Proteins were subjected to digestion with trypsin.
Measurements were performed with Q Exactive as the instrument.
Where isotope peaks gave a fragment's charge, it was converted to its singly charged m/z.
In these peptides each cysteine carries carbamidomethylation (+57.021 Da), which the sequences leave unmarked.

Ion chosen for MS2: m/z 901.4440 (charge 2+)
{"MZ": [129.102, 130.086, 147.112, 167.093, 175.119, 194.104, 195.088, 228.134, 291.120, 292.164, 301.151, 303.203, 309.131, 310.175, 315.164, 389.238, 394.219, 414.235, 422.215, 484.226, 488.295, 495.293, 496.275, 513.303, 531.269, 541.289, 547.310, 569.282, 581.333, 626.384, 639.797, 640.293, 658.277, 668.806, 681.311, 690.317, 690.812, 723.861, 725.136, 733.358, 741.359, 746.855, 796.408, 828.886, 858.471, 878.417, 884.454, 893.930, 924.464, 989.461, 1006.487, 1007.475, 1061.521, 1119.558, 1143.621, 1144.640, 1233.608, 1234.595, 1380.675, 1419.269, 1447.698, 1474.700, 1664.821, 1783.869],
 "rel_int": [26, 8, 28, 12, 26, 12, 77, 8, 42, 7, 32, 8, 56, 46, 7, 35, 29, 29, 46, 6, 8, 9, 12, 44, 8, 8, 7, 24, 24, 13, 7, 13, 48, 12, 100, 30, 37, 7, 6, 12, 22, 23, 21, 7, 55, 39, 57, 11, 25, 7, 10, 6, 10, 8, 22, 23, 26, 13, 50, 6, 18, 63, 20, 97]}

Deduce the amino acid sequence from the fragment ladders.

Precursor m/z 901.4440, charge 2+, neutral mass 1800.873 Da.

Stepping through the y ions from the C-terminus, beginning from water plus a proton (19.018):
y1 147.112: +128.094 = K
y2 310.175: +163.063 = Y
y? 581.333: +271.158 = an unresolved gap
y? 741.359: +160.026 = C(+57.02)
y? 878.417: +137.058 = H
y? 1006.487: +128.070 = Q
y? 1119.558: +113.071 = L/I
y? 1233.608: +114.050 = N
y? 1380.675: +147.067 = F
y? 1664.821: +284.146 = possibly F + H, or Q + R
Last y -> MH+ (whole peptide): 137.06 = H

b ladder, read from the N-terminal end, beginning with a proton (1.007):
b2 195.088: +194.081 = possibly G + H
b3 309.131: +114.043 = N
b4 422.215: +113.084 = L/I
b5 569.282: +147.067 = F
b7 796.408: +227.126 = possibly A + R, or L/I + N, or Q + V
b8 924.464: +128.056 = Q
b9 1061.521: +137.057 = H

The complement of y 1664.821 lies 57.02 from b 195.088: G

These steps get as far as HGNLFNLQHC{271.158}YK, leaving the gaps open. I and L are not distinguished.

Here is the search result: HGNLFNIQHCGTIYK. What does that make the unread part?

GTI weighs 271.153, for the gap of 271.158.
Peptide mass: 1800.873 Da (calculated).

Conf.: near certain
Annotation:
- y1-H2O, 129.102
- y1-NH3, 130.086
- y1, 147.112
- a2, 167.093
- b2, 195.088
- int. NL, 228.134
- b3-H2O, 291.120
- y2-H2O, 292.164
- b3, 309.131
- y2, 310.175
- a4, 394.219
- b4, 422.215
- b9++, 531.269
- a5, 541.289
- b5, 569.282
- y5, 581.333
- b11++, 639.797
- b12-H2O++, 681.311
- b12++, 690.317
- y6, 741.359
- b13++, 746.855
- b7, 796.408
- y7, 878.417
- b8, 924.464
- y8-NH3, 989.461
- y8, 1006.487
- b9, 1061.521
- y9, 1119.558
- y10, 1233.608
- y11, 1380.675
- b13-H2O, 1474.700
- y14, 1664.821